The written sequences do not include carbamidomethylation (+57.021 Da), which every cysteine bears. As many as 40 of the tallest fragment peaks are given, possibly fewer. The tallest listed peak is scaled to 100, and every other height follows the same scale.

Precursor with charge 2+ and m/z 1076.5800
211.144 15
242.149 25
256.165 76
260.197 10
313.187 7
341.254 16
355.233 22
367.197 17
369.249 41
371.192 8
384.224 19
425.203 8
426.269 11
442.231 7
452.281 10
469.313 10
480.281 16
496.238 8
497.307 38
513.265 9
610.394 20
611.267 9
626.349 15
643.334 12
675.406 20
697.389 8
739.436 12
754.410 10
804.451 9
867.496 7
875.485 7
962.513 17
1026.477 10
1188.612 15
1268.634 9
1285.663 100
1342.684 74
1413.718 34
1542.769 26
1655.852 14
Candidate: AALLQIEAGPPESAESTNILK (prob. 99%)
Bonds covered: 13 of 20; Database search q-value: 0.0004; Observed mass: 2151.145 Da; Order not shown by the fragments: A1-L3, P11-E12, S16-I19, L20-K21
Peak identities:
* 260.20 = y2 +LK
* 675.41 = y6
* 804.45 = y7 +E
* 875.49 = y8 +A
* 962.51 = y9 +S
* 1188.61 = y11 +PE
* 1285.66 = y12 +P
* 643.33 = y12²⁺
* 1342.68 = y13 +G
* 1413.72 = y14 +A
* 1542.77 = y15 +E
* 1655.85 = y16 +I
* 256.17 = b3 +AAL
* 369.25 = b4 +L
* 497.31 = b5 +Q
* 610.39 = b6 +I
* 739.44 = b7 +E
* 867.50 = b9 +AG
* 469.31 = y4-H2O
* 1268.63 = y12-NH3
* 480.28 = b5-NH3
* 341.25 = a4
* 242.15 = internal LQ
* 355.23 = internal LLQ
* 371.19 = internal QIE
* 426.27 = internal ALLQ
* 442.23 = internal QIEA
* 611.27 = internal PPESAE

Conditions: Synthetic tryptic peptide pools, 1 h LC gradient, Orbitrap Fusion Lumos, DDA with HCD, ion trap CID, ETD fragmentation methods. Experimental condition: run type: standard; material: synthetic tryptic peptide pool. Dissociation method: HCD. Origin: chemical peptide synthesis.